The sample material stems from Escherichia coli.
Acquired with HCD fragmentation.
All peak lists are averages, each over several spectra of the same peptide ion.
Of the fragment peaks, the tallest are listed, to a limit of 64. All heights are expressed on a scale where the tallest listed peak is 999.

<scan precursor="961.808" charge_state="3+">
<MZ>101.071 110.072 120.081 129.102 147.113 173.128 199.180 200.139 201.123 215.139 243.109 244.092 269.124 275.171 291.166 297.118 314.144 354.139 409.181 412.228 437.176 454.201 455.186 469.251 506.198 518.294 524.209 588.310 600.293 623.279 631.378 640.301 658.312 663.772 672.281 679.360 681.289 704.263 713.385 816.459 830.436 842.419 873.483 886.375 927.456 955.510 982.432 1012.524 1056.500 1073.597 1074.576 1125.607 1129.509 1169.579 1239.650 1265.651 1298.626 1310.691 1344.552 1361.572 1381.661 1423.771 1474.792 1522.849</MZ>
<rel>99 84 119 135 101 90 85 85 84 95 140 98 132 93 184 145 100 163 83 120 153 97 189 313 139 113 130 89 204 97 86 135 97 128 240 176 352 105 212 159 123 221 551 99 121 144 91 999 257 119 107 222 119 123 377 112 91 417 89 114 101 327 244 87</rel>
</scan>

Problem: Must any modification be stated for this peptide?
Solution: None to report.

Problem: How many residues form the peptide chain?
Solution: 28 residues long.

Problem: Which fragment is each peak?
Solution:
101.071: a(1)+
110.072: imm(H)
129.102: y(1)-H2O+
147.113: y(1)+
243.109: b(3)+
244.092: int NE
275.171: y(2)+
297.118: b(4)-NH3+
314.144: b(4)+
354.139: b(5)-NH3+
412.228: y(3)+
454.201: b(6)-H2O+
455.186: b(6)-NH3+
469.251: y(4)+
600.293: y(5)+
640.301: b(8)-H2O+
658.312: b(8)+
713.385: y(6)+
842.419: y(7)+
886.375: b(10)-NH3+
955.510: y(8)+
1012.524: y(9)+
1125.607: y(10)+
1239.650: y(11)+
1310.691: y(12)+
1344.552: b(14)-NH3+
1361.572: b(14)+
1423.771: y(13)+
1522.849: y(14)+

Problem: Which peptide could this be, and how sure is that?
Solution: QGGAGTSVNMNTNEVLANIGLELMGHQK
How sure: 99%

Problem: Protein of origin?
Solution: Aspartate ammonia-lyase (aspA, P0AC38), residues 99 to 126.

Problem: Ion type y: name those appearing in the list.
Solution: y1, y2, y3, y4, y5, y6, y7, y8, y9, y10, y11, y12, y13 and y14.

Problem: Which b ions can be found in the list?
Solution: b3, b4, b8 and b14.

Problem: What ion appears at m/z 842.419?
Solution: It is y(7)+ at m/z 842.419: the last 7 residues (ELMGHQK), charge 1+.